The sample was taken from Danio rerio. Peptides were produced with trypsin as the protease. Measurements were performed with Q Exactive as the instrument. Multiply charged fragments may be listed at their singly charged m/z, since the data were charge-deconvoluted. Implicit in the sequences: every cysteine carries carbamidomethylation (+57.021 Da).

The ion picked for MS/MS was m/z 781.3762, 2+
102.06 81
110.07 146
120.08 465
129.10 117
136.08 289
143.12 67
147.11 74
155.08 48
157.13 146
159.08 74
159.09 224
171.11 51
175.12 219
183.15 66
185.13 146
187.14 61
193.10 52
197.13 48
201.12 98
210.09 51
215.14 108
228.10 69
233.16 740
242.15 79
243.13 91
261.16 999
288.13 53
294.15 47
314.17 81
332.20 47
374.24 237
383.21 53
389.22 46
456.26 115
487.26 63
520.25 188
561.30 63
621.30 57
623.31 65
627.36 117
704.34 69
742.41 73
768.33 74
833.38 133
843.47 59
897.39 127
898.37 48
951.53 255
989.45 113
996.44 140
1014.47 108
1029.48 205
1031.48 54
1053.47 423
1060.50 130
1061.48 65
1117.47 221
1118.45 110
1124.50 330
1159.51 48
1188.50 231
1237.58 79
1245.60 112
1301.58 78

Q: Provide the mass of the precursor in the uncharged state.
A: Applying (m/z − 1.00728) × 2 yields 1560.738 Da.

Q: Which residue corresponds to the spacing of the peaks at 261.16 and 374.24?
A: Difference 113.08, in line with leucine or isoleucine (L/I) (residue mass 113.08).

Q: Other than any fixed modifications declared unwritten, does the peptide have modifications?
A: Yes. To report: oxidation on M8 and oxidation on M12.

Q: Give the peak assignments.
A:
* 175.12 = y1
* 520.25 = y4
* 621.30 = y5
* 768.33 = y6
* 897.39 = y7
* 1117.47 = y9
* 1188.50 = y10
* 1301.58 = y11
* 261.16 = b2
* 374.24 = b3
* 456.26 = y4-CH4SO
* 704.34 = y6-CH4SO
* 833.38 = y7-CH4SO
* 996.44 = y8-CH4SO
* 1053.47 = y9-CH4SO
* 1124.50 = y10-CH4SO
* 233.16 = a2
* 157.13 = int(LA-CO)
* 185.13 = int(LA)
* 242.15 = int(LAG)
* 332.20 = int(FLA)
* 389.22 = int(FLAG)
* 102.06 = imm. E
* 120.08 = imm. F
* 136.08 = imm. Y

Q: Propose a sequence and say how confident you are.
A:
#1 LFLAGYEM(ox)TPTM(ox)R	99%